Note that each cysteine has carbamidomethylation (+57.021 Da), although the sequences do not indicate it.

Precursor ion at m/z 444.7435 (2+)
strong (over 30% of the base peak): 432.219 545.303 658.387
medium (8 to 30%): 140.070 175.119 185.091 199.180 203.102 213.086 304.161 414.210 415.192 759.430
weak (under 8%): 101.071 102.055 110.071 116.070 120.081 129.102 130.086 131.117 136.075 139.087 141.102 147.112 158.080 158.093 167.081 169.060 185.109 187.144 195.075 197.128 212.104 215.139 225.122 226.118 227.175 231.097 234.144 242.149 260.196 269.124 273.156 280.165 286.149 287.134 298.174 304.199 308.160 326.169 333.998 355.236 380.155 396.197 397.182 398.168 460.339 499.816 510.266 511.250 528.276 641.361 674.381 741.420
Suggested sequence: ETLLQER (99%)
Modifications: none
Calculated monoisotopic mass: 887.4712 Da
Precursor mass error: +1.4 ppm
Share of listed intensity explained: 77%
Bonds covered: 6 of 6
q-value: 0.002
Measured neutral mass: 887.472 Da
Stretches of unproven order: none
Fragment assignments: 101.071 -> immonium Q, 102.055 -> a1, 158.093 -> y1-17, 175.119 -> y1, 187.144 -> int(TL-28), 197.128 -> int(TL-18), 199.180 -> int(LL-28), 203.102 -> a2, 213.086 -> b2-18, 215.139 -> int(TL), 227.175 -> int(LL), 231.097 -> b2, 242.149 -> int(LQ), 273.156 -> y4(2+), 286.149 -> y2-18, 287.134 -> y2-17, 304.161 -> y2, 326.169 -> b3-18, 414.210 -> y3-18, 415.192 -> y3-17, 432.219 -> y3, 528.276 -> y4-17, 545.303 -> y4, 641.361 -> y5-17, 658.387 -> y5, 741.420 -> y6-18, 759.430 -> y6

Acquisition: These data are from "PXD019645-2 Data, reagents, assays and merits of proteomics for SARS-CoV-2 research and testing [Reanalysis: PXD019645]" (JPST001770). The study provides deep-scale proteomes of cell lines used in SARS-CoV-2 research (Calu-3, Caco-2, ACE2-transfected A549 and Vero E6) and follows proteome changes in Vero E6 cells on viral infection. It also builds spectral libraries for DIA and PRM assays of SARS-CoV-2 proteins. Protease used: trypsin. Measurements were performed with Orbitrap Fusion Lumos as the instrument.